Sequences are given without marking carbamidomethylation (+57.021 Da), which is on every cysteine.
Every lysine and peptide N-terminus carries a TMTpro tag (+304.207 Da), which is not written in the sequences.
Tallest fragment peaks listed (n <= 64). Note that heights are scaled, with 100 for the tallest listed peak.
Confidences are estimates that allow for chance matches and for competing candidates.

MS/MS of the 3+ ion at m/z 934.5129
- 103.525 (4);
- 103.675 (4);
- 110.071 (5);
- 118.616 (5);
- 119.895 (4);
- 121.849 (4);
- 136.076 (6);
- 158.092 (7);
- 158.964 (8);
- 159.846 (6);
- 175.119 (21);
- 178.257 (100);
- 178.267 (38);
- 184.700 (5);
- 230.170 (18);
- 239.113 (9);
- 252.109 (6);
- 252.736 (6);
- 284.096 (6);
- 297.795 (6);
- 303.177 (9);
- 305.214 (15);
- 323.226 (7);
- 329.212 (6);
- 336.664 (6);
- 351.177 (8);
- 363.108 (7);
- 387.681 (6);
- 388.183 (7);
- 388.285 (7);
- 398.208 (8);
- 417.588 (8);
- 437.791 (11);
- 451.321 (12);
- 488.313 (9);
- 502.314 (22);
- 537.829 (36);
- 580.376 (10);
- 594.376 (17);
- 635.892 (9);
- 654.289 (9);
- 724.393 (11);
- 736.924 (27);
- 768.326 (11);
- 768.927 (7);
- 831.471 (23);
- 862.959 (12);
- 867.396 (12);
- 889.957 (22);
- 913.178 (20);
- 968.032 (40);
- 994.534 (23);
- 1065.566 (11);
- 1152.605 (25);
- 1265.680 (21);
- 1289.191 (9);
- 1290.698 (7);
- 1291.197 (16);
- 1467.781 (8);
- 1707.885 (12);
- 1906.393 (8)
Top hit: KHEALM[Oxidation]SDLSAYGSSIQALR [0.99]
Precursor error: +4.6 ppm
Explained intensity: 33%
Bonds covered: 10 of 19
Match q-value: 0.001
Source protein: Spectrin alpha chain, non-erythrocytic 1 (Sptan1, P16546)
Location: 931-950
Neutral mass: 2800.517 Da
Peak annotations:
175.119  y1
831.471  y8
994.534  y9
1065.566  y10
1152.605  y11
1265.680  y12
437.791  b2^2
502.314  b3^2
537.829  b4^2
594.376  b5^2
768.927  b8^2
158.092  y1-NH3
913.178  parent-CH4SO^3
110.071  H immonium
136.076  Y immonium
305.214  whole tag

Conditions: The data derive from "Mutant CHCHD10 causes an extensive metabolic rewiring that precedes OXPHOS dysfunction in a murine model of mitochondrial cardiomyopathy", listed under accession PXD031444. Sampled organism(s): Mus musculus. Sample conditions: material: heart. The proteins underwent trypsin digestion. MS2 spectra: HCD, acquired on Orbitrap Fusion Lumos.